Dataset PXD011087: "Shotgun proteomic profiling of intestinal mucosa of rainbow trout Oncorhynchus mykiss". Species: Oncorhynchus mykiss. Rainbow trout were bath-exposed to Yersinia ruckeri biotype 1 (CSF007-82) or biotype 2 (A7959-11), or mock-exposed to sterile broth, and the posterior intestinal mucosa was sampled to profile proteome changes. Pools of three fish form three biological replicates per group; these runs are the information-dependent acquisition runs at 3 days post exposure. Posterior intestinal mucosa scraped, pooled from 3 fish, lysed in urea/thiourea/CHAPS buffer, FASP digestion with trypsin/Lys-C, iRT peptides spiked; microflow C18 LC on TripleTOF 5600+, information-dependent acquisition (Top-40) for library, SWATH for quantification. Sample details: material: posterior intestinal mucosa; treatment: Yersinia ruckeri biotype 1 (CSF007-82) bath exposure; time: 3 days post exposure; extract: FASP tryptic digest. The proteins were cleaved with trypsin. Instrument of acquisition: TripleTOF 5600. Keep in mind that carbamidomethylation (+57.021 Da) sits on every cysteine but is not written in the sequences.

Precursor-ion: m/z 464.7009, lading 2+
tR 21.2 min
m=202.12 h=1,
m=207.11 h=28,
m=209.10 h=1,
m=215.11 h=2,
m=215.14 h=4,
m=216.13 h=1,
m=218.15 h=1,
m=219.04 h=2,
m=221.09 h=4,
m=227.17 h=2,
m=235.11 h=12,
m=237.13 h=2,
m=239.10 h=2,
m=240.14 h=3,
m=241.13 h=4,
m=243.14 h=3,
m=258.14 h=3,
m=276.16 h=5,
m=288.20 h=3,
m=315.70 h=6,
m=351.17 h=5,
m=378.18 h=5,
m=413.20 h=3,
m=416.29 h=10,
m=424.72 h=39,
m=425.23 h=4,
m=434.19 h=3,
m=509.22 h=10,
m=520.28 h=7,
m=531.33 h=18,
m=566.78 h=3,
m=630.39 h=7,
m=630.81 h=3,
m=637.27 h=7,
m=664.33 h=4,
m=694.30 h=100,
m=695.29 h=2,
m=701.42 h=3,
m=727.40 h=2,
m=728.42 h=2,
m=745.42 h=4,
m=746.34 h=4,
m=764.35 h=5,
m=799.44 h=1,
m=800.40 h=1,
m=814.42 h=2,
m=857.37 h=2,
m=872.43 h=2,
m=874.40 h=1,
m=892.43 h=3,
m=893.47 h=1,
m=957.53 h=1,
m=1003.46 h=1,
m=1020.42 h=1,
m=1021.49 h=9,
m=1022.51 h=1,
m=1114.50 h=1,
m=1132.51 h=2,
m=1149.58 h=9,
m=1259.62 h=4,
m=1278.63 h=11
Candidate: AYGGAMCAK (fairly high)
Elemental formula: C38H61N11O12S2
Calculated monoisotopic mass: 927.3943 Da
Error: -7.5 ppm
Explained intensity: 43%
Bond coverage: 6 of 8
Stretches of unproven order: G4-A5, A8-K9
Peak identities:
207.11 a2
218.15 y2
221.09 internal YG
235.11 b2
378.18 y3
509.22 y4
637.27 y6
694.30 y7
857.37 y8